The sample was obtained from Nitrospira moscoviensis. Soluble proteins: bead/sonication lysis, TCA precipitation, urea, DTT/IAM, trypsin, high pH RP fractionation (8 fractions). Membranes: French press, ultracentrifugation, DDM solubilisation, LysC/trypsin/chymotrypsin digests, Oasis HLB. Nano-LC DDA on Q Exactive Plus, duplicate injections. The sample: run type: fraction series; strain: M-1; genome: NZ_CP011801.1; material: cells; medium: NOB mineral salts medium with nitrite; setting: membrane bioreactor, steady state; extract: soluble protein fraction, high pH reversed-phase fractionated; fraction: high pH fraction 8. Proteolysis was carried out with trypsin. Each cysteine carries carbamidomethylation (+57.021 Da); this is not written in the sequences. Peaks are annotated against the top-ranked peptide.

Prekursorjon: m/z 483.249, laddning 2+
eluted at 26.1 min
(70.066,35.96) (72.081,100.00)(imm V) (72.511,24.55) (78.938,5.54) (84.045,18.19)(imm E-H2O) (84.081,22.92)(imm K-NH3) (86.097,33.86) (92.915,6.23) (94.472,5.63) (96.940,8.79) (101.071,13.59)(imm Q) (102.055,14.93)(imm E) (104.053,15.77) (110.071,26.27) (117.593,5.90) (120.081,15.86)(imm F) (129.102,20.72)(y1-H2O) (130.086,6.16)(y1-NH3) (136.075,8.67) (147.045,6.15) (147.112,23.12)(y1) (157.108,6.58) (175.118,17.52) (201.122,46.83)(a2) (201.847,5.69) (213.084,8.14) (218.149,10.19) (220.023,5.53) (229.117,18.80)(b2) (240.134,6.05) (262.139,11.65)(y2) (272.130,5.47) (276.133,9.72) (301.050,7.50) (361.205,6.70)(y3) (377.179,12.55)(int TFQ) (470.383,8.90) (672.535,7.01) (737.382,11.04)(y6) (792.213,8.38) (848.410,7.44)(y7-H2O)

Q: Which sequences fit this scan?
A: VETFQVDK
Estimated confidence: 98%
Lower-ranked matches: none

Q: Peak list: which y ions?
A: y1, y2, y3 and y6.

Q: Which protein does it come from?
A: Adenylosuccinate synthetase (purA, A0A0K2GHK8), residues 178 to 185.

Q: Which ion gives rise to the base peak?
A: What appears at m/z 72.081 is imm V, namely the immonium ion of valine.